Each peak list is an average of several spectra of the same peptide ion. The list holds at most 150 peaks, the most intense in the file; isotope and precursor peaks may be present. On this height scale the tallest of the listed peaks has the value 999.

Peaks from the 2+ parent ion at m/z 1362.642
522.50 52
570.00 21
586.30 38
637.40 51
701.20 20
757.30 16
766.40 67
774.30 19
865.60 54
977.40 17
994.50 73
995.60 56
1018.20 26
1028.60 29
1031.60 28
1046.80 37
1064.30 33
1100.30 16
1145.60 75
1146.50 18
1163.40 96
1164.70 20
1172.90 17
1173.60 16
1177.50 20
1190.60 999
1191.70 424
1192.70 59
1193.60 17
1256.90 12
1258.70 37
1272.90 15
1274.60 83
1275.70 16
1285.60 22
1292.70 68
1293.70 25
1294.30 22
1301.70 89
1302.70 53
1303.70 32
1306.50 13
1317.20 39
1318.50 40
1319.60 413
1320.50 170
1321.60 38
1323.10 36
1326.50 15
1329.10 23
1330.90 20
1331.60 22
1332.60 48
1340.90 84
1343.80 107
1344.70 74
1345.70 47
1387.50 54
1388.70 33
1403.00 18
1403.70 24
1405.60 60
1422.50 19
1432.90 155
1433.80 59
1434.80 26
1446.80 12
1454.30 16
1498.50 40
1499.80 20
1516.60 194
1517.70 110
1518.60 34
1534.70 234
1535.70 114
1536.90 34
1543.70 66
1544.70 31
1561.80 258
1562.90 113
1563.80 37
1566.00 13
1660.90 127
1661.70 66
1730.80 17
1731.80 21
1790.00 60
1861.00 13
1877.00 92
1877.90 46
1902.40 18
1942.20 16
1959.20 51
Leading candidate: LEETLDFSEVELEPVEVEDFEAR [very strong, 99%]
Modifications: none; Chemical formula: C120H182N26O46; Monoisotopic mass: 2723.2702 Da; Explained intensity: 72%; Backbone bonds with an ion: 13 of 22; Order taken from the database: L1-L5, D6-F7, P14-V15, F20-R23
Peak annotations:
ion	m/z
y4	522.50
b5	586.30
y5	637.40
y6	766.40
y7	865.60
y8	994.50
y8 13C	995.60
b10-H2O	1145.60
b10-H2O 13C	1146.50
b10	1163.40
y10	1190.60
y10 13C	1191.70
b11-H2O	1274.60
b11-H2O 13C	1275.70
b11	1292.70
b11 13C	1293.70
y11-H2O	1301.70
y11	1319.60
y11 13C	1320.50
b12	1405.60
y12	1432.90
y12 13C	1433.80
b13-H2O	1516.60
b13-H2O 13C	1517.70
b13	1534.70
b13 13C	1535.70
y13-H2O	1543.70
y13	1561.80
y13 13C	1562.90
y14	1660.90
y15	1790.00
y16	1877.00
y16 13C	1877.90
b17	1959.20

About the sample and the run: Species sampled: Rattus norvegicus. For these spectra the fragmentation method was CID. MS2 resolution: low (0.5 m/z tolerance).